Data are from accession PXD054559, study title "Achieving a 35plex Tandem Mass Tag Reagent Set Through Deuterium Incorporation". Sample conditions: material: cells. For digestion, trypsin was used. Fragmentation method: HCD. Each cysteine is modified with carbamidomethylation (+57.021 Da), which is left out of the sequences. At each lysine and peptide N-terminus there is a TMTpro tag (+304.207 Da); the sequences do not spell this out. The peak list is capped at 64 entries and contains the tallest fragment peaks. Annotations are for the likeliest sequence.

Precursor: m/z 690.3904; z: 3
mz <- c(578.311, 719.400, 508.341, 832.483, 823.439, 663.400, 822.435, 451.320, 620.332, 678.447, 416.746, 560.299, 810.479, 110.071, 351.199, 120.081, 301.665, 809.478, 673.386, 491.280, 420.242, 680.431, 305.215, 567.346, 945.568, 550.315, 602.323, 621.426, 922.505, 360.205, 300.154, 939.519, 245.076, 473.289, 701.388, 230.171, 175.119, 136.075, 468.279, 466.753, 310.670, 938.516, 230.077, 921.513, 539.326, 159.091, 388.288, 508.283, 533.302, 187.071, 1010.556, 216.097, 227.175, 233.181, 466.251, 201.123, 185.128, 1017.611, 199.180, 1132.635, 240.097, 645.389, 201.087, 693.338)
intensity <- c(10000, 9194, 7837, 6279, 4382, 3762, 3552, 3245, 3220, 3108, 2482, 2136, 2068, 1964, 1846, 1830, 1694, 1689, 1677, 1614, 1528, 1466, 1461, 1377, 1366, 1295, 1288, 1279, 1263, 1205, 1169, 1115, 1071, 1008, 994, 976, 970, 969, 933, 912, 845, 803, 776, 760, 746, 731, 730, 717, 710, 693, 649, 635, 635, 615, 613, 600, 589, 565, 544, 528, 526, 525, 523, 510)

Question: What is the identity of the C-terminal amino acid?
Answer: K = lysine.

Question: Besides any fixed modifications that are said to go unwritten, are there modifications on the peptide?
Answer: No, none to report.

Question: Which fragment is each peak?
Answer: y1+ +K 451.32, y2+ +G 508.34, y3+ +L 621.43, y4+ +G 678.45, b2+ +NN 533.30, b3+ +S 620.33, b4+ +V 719.40, b5+ +I 832.48, b6+ +L 945.57, b3-H2O+ 602.32, b4-H2O+ 701.39, int. LAD 300.15, whole tag 305.22

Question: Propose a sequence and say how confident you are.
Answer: NNSVILADEMGLGK
Probability correct: 99%

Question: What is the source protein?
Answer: Chromodomain-helicase-DNA-binding protein 2 (CHD2, O14647), residues 502 to 515.

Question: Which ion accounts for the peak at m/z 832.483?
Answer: The ion b5+ gives the peak at m/z 832.483; it corresponds to the first 5 residues (NNSVI), charge 1+.